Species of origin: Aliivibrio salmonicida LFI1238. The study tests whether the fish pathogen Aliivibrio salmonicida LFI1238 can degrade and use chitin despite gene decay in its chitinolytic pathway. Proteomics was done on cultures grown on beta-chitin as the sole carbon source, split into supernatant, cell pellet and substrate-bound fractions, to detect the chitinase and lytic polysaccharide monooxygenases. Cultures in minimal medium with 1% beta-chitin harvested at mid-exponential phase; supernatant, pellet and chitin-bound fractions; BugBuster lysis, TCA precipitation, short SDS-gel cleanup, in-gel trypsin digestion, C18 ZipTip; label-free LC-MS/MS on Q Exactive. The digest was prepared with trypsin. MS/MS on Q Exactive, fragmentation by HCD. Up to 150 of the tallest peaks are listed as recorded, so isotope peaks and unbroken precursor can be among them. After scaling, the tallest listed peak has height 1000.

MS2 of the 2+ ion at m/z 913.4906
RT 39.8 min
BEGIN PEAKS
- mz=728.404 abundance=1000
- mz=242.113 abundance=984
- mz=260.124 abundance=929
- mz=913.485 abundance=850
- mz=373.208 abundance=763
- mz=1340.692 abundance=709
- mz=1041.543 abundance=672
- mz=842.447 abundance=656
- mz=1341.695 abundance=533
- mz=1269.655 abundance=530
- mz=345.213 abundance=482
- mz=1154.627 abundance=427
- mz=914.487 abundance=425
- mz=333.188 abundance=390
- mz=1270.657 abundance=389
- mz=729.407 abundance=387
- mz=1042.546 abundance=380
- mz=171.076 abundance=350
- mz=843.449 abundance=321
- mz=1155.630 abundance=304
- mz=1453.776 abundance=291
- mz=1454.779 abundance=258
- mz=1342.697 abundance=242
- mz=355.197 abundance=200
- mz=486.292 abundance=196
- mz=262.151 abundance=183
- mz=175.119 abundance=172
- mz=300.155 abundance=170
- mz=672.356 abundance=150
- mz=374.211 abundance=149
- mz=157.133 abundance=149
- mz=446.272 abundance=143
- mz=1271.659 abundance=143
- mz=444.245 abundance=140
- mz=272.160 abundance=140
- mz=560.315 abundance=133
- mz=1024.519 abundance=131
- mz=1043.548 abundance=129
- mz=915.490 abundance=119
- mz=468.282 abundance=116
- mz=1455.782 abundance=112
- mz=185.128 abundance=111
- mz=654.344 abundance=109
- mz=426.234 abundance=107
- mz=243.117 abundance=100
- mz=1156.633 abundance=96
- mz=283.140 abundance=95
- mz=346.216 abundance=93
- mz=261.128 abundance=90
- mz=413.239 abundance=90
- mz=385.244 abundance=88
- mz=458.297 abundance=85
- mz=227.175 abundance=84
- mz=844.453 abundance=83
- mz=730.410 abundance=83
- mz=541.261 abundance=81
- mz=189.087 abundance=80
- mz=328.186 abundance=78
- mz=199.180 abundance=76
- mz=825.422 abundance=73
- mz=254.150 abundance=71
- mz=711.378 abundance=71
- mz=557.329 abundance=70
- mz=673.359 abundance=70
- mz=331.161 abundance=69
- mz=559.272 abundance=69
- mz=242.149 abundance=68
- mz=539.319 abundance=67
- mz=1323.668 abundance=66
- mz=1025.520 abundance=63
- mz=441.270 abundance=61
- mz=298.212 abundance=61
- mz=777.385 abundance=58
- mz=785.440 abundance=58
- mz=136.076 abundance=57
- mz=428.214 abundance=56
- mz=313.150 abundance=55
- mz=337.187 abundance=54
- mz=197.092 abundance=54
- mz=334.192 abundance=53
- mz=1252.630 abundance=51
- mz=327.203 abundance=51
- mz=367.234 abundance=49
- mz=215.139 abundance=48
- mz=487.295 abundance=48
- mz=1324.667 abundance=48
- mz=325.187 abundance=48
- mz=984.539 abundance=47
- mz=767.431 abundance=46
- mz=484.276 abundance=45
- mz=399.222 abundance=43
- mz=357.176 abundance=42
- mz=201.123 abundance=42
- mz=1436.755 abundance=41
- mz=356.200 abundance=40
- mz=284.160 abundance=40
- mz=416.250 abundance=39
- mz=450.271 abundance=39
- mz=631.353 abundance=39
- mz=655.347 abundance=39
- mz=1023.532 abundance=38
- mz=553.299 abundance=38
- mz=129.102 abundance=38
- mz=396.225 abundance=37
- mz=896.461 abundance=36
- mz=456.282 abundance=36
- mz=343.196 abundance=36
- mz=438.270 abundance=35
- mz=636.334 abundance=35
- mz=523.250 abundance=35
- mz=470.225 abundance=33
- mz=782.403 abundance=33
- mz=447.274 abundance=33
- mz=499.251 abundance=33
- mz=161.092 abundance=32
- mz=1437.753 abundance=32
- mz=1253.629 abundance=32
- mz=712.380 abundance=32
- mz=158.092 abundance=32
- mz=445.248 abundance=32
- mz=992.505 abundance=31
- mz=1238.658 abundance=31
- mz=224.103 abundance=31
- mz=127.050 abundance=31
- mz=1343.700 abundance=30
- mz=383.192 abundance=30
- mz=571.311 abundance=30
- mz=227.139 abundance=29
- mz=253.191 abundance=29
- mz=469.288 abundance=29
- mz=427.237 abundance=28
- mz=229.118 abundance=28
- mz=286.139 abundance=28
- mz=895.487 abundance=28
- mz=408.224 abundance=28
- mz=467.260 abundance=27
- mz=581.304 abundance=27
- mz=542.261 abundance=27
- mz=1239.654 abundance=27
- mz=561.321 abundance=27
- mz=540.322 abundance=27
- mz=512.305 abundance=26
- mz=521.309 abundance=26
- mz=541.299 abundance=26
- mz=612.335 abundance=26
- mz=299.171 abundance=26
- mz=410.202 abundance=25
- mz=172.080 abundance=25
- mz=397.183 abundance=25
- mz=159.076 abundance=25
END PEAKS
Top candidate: TSAIIADLQANPANIASR (prob. 99%)
PTMs: none; Calculated mass: 1824.9694 Da; Bond coverage: 15 of 17; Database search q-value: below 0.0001; Protein match: Transketolase (tktA, B6EMW0); Location: 341-358; Measured neutral mass: 1824.967 Da; Stretches of unproven order: T1-S2, Q9-A10
Fragment matches:
internal AI-CO 157.133
y1-NH3 158.092
internal SA 159.076
a2 161.092
b2-H2O 171.076
b2-H2O 13C 172.080
y1 175.119
internal AI 185.128
b2 189.087
internal II-CO 199.180
internal DL-CO 201.123
internal II 227.175
internal DL 229.118
b3-H2O 242.113
internal LQ 242.149
b3-H2O 13C 243.117
internal SAI-H2O 254.150
b3 260.124
b3 13C 261.128
y2 262.151
internal SAI 272.160
internal ANP 283.140
internal AII 298.212
internal ANI 299.171
internal IAD 300.155
y3 333.188
y3 13C 334.192
a4 345.213
a4 13C 346.216
b4-H2O 355.197
b4-H2O 13C 356.200
internal DLQ 357.176
b4 373.208
b4 13C 374.211
internal SAII 385.244
internal PANI 396.225
internal NPAN 397.183
internal IIAD 413.239
internal ADLQ 428.214
y4 446.272
y4 13C 447.274
a5 458.297
internal PANIA 467.260
b5-H2O 468.282
b5-H2O 13C 469.288
b5 486.292
b5 13C 487.295
b6-H2O 539.319
b6-H2O 13C 540.322
b6 557.329
y5 560.315
y5 13C 561.321
y6 631.353
b7-H2O 654.344
b7-H2O 13C 655.347
b7 672.356
b7 13C 673.359
y7-NH3 711.378
y7-NH3 13C 712.380
y7 728.404
y7 13C 729.407
y7 13C2 730.410
b8-H2O 767.431
b8 785.440
y8-NH3 825.422
y8 842.447
y8 13C 843.449
y8 13C2 844.453
b9-H2O 895.487
b10 984.539
y10-H2O 1023.532
y10-NH3 1024.519
y10-NH3 13C 1025.520
y10 1041.543
y10 13C 1042.546
y10 13C2 1043.548
y11 1154.627
y11 13C 1155.630
y11 13C2 1156.633
y12-NH3 1252.630
y12-NH3 13C 1253.629
y12 1269.655
y12 13C 1270.657
y12 13C2 1271.659
y13-NH3 1323.668
y13-NH3 13C 1324.667
y13 1340.692
y13 13C 1341.695
y13 13C2 1342.697
y13 13C3 1343.700
y14-NH3 1436.755
y14-NH3 13C 1437.753
y14 1453.776
y14 13C 1454.779
y14 13C2 1455.782